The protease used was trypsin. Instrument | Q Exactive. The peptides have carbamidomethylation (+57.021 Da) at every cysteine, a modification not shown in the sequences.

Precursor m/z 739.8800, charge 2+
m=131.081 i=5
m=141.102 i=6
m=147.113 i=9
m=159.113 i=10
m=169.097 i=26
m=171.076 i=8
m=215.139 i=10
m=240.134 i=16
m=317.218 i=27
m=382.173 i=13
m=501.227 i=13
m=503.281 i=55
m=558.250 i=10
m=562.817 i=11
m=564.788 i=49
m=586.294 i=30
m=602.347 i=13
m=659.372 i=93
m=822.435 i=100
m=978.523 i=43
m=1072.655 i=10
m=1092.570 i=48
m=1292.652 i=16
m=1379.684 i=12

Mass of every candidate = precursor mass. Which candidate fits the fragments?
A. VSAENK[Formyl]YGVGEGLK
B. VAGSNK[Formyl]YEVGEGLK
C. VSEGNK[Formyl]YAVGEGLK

It's A: VSAENK[Formyl]YGVGEGLK.

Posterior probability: 90%
Matched peaks: 822.44 (y8), 659.37 (y7), 503.28 (y5), 1092.57 (y10), 978.52 (y9), 317.22 (y3), 169.10 (b2-H2O), 240.13 (b3-H2O), 1292.65 (y12), 602.35 (y6), 501.23 (b5), 1379.68 (y13), 159.11 (a2), 147.11 (y1)